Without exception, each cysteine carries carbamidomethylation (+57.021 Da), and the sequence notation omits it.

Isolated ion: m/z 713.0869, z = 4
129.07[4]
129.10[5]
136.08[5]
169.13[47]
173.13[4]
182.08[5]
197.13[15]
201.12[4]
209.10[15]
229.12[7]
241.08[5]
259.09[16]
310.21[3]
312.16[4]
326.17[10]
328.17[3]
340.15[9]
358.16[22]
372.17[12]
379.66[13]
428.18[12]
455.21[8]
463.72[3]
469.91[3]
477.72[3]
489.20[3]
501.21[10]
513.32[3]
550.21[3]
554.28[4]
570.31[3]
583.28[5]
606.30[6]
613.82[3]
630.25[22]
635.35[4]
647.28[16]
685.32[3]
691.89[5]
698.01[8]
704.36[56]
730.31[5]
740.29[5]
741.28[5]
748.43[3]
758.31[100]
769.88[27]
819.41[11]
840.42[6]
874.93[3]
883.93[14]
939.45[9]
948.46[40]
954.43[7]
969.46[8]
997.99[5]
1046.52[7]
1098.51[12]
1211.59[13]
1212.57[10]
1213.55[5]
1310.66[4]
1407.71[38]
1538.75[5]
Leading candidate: AHYEEQPVEEVMPVLEEKERSASY (confidence 99%)
Modified residues: none
Elemental formula: C124H189N31O44S
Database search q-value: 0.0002
Species: Homo sapiens
Labelled peaks:
| m/z | ion |
|---|---|
| 758.31 | b6 |
| 704.36 | y12²⁺ |
| 169.13 | int PV-CO |
| 948.46 | y16²⁺ |
| 1407.71 | y12 |
| 769.88 | y13²⁺ |
| 358.16 | int VEE |
| 630.25 | b5 |
| 259.09 | int EE |
| 197.13 | int PV |
| 209.10 | b2 |
| 883.93 | y15²⁺ |
| 1211.59 | y10 |
| 379.66 | b6²⁺ |
| 428.18 | b7²⁺ |
| 372.17 | b3 |
| 1098.51 | y9 |
| 819.41 | y14²⁺ |
| 501.21 | b4 |
| 326.17 | int PVE |
| 939.45 | y16-H2O²⁺ |
| 340.15 | y3 |
| 455.21 | int PVEE |
| 969.46 | y8 |
| 698.01 | y18³⁺ |
| 954.43 | b8 |
| 229.12 | int VE |
| 1046.52 | y18²⁺ |
| 840.42 | y7 |
| 606.30 | y10²⁺ |
| 1538.75 | y13 |
| 741.28 | b6-NH3 |
| 730.31 | a6 |
| 997.99 | y17²⁺ |
| 136.08 | imm Y |
| 583.28 | y5 |
| 182.08 | y1 |
| 740.29 | b6-H2O |
| 241.08 | int EE-H2O |
| 201.12 | int VE-CO |
| 554.28 | int PVEEV |
| 1310.66 | y11 |
| 328.17 | int VMP |
| 685.32 | int PVEEVM |
| 477.72 | b8²⁺ |
| 874.93 | y15-H2O²⁺ |
| 489.20 | int EEVM |
| 469.91 | y12³⁺ |
| 310.21 | int PVL |

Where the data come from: The analysed material came from Homo sapiens. Recorded for this sample: strain: HEK 293T; extract: chymotrypsin digest. Digestion enzyme: chymotrypsin. For these measurements the instrument was Q Exactive and fragmentation was done by HCD.